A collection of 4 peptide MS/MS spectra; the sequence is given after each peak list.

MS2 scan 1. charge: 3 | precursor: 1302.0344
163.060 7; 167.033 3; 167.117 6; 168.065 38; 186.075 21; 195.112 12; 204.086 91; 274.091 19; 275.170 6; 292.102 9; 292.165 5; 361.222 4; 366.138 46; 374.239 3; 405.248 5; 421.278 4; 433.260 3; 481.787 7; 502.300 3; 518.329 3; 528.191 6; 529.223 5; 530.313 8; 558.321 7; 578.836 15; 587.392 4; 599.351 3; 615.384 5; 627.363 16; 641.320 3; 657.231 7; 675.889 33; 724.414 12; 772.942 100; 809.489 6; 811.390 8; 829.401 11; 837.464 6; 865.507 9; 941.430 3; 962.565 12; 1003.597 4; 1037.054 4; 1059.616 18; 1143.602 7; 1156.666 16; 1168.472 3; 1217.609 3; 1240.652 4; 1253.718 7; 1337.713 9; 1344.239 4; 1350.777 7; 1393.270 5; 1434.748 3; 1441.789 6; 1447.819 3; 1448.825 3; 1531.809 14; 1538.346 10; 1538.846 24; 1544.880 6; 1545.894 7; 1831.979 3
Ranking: {"ALEQQASTPPPPPPPPLLPGSSAEPPPPPPPPPLPSVGAK": "90%"}
Calculated mass: 3903.0822 Da
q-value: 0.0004
Annotation:
- 167.117: b(2)-H2O
- 195.112: PP internal
- 275.170: y(3)
- 292.165: PPP internal
- 374.239: y(4)
- 405.248: PPPL internal
- 421.278: PPLL internal
- 433.260: y(9)++
- 481.787: y(10)++
- 502.300: PPPPL internal
- 518.329: PPPLL internal
- 529.223: PGSSAE internal
- 530.313: y(11)++
- 558.321: y(6)
- 578.836: y(12)++
- 599.351: PPPPPL internal
- 615.384: PPPPLL internal
- 627.363: y(13)++
- 641.320: b(6)
- 675.889: y(14)++
- 724.414: y(15)++
- 772.942: y(16)++
- 811.390: b(8)-H2O
- 829.401: b(8)
- 837.464: y(17)++
- 865.507: y(9)
- 962.565: y(10)
- 1037.054: y(22)++
- 1059.616: y(11)
- 1156.666: y(12)
- 1217.609: b(12)
- 1240.652: y(38)+++
- 1253.718: y(13)
- 1344.239: y(28)++
- 1350.777: y(14)
- 1447.819: y(15)
- 1448.825: y(15) 13C
- 1538.346: y(32)++
- 1538.846: y(32)++ 13C
- 1544.880: y(16)
- 1545.894: y(16) 13C
- 1831.979: b(18)

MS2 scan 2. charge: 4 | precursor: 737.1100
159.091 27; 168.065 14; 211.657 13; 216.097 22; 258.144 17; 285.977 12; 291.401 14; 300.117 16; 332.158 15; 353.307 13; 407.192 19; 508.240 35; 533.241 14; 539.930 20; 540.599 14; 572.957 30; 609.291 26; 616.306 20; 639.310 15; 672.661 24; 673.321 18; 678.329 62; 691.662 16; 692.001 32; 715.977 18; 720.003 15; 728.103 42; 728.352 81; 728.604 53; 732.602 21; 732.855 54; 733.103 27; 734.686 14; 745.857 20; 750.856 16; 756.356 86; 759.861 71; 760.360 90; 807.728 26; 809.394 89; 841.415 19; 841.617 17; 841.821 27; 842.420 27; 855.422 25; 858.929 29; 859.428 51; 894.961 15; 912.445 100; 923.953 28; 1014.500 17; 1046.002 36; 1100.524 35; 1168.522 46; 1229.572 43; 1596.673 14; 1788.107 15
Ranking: {"DPSKIKWGDAGAEYVVESTGVFTTMEK": "90%"}
Calculated mass: 2944.4164 Da
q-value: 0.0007
Annotation:
- 159.091: immonium W
- 258.144: y(2)-H2O
- 300.117: b(3)
- 407.192: y(3)
- 508.240: y(4)
- 539.930: b(15)+++
- 572.957: b(16)+++
- 609.291: y(5)
- 678.329: b(13)++
- 732.602: p-H2O++++
- 732.855: p-NH3++++
- 733.103: p-NH3++++ 13C
- 750.856: b(14)-H2O++
- 756.356: y(6)
- 759.861: b(14)++
- 760.360: b(14)++ 13C
- 809.394: b(15)++
- 855.422: y(7)
- 858.929: b(16)++
- 859.428: b(16)++ 13C
- 912.445: y(8)
- 1046.002: b(20)++
- 1100.524: y(10)
- 1229.572: y(11)

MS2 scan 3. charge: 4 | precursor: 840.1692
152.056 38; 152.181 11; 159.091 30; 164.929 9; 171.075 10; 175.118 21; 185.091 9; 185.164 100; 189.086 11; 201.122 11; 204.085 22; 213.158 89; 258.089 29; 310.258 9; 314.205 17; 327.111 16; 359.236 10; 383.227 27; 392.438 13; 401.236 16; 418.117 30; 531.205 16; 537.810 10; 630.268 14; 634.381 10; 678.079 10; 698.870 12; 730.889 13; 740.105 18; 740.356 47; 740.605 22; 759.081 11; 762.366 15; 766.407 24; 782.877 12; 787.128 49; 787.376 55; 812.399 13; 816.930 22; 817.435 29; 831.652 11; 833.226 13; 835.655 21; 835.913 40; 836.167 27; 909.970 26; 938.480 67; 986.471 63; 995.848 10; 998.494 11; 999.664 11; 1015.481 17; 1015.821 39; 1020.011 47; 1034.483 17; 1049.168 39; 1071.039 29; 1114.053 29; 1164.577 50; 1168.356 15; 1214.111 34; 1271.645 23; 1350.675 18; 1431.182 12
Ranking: {"LVTSPC(cam)C(cam)IVTSTYGWTANMERIMKAQALR": "99%"}
Calculated mass: 3356.6502 Da
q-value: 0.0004
Annotation:
- 159.091: immonium W
- 171.075: TS-H2O internal
- 175.118: y(1)
- 185.091: SP internal
- 185.164: a(2)
- 189.086: TS internal
- 201.122: VT internal
- 213.158: b(2)
- 258.089: PC(cam) internal
- 314.205: b(3)
- 359.236: y(3)
- 383.227: b(4)-H2O
- 401.236: b(4)
- 418.117: PC(cam)C(cam) internal
- 531.205: PC(cam)C(cam)I internal
- 630.268: PC(cam)C(cam)IV internal
- 730.889: y(12)++
- 766.407: y(13)++
- 787.128: y(27)++++
- 787.376: y(27)++++ 13C
- 816.930: y(14)++
- 817.435: y(14)++ 13C
- 835.655: p-H2O++++
- 835.913: p-NH3++++
- 836.167: p-NH3++++ 13C
- 909.970: y(15)++
- 938.480: y(16)++
- 986.471: y(25)+++
- 1015.481: y(26)+++
- 1015.821: y(26)+++ 13C
- 1020.011: y(17)++
- 1049.168: y(27)+++
- 1114.053: y(19)++
- 1164.577: y(20)++
- 1214.111: y(21)++
- 1350.675: y(23)++

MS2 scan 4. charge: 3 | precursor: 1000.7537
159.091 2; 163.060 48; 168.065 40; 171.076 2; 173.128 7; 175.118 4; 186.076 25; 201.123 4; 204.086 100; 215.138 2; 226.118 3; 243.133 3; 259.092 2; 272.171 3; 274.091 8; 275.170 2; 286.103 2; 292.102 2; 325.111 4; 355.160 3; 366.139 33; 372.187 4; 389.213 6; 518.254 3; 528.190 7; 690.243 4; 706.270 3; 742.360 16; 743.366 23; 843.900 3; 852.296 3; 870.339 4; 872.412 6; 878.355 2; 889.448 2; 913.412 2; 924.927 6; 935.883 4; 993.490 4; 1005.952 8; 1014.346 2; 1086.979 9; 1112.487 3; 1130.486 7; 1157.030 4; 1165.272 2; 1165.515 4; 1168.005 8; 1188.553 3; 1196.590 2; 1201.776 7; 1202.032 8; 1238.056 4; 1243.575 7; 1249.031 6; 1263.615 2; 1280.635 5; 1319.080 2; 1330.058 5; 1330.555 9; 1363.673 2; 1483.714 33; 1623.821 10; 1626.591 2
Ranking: {"SISC(cam)EEATC(cam)SDTSESILEEEPQENQK": "90%"}
Calculated mass: 2999.2496 Da
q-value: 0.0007
Annotation:
- 173.128: a(2)
- 201.123: b(2)
- 275.170: y(2)
- 372.187: y(6)++
- 389.213: y(3)
- 518.254: y(4)
- 706.270: b(6)
- 743.366: y(6)
- 872.412: y(7)
- 878.355: b(8)
- 1112.487: y(19)++
- 1130.486: y(9)
- 1243.575: y(10)
- 1626.591: b(15)-H2O

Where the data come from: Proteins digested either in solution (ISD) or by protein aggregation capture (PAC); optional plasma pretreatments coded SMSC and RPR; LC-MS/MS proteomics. Enzyme: trypsin. Fragmentation mode: HCD.